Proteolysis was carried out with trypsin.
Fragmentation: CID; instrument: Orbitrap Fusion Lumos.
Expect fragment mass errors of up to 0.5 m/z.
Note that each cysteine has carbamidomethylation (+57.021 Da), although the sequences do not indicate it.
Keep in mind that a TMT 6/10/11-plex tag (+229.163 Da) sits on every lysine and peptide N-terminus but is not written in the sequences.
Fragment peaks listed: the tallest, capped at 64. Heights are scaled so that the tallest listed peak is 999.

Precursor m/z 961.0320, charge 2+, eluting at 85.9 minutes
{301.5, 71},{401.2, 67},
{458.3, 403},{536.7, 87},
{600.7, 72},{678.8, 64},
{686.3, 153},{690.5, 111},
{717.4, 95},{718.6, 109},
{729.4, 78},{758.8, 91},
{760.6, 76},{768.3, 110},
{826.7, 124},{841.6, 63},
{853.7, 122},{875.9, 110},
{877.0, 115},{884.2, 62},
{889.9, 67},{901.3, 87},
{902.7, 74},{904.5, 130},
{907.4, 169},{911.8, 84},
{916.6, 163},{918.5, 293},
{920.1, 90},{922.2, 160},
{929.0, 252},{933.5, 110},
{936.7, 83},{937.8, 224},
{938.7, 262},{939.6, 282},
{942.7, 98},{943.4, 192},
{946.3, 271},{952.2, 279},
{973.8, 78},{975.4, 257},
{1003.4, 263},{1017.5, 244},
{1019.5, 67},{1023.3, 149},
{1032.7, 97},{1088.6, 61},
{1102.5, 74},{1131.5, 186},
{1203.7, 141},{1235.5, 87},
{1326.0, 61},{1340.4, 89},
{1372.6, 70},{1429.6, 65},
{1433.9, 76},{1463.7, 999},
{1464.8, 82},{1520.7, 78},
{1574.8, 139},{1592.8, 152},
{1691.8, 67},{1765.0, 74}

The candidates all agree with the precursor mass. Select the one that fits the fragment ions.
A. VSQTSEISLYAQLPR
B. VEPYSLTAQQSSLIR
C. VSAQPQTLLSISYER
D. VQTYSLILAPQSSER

Which one? B, VEPYSLTAQQSSLIR.

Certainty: firm, 99%
Annotated peaks:
* 301.5 = a1
* 401.2 = y3
* 458.3 = b2
* 686.3 = y6-17
* 690.5 = a4
* 718.6 = b4
* 902.7 = y8
* 918.5 = b6
* 952.2 = precursor-18^2
* 1003.4 = y9
* 1019.5 = b7
* 1203.7 = y11
* 1433.9 = b11
* 1463.7 = y13
* 1464.8 = y13 M+1
* 1520.7 = b12
* 1574.8 = y14-18
* 1592.8 = y14